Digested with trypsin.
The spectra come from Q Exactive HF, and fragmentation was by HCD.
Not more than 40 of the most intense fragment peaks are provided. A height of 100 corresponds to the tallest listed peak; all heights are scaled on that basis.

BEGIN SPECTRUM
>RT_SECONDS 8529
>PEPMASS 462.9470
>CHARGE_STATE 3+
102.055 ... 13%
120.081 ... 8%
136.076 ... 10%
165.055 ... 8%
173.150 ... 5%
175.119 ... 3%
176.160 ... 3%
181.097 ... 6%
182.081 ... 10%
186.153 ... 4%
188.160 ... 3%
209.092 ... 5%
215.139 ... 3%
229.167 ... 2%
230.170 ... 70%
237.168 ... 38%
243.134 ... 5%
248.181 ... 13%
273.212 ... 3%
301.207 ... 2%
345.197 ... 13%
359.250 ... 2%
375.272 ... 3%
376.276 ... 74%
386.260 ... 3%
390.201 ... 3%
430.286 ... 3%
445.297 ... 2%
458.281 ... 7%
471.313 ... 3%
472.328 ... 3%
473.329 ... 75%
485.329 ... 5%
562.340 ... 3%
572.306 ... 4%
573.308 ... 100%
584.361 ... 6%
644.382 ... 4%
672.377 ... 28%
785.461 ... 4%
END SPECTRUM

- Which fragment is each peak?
  573.308 = b3; 473.329 = y2; 376.276 = y1; 230.170 = cleaved tag; 237.168 = y2^2; 672.377 = b4; 345.197 = b1; 102.055 = imm. E; 458.281 = b2; 584.361 = y3-H2O; 243.134 = LE internal; 644.382 = a4; 785.461 = b5; 430.286 = a2; 215.139 = LE-CO internal; 359.250 = y1-NH3

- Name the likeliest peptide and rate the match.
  {"[TMT6plex]-DLDVLEPK[TMT6plex]": 0.99}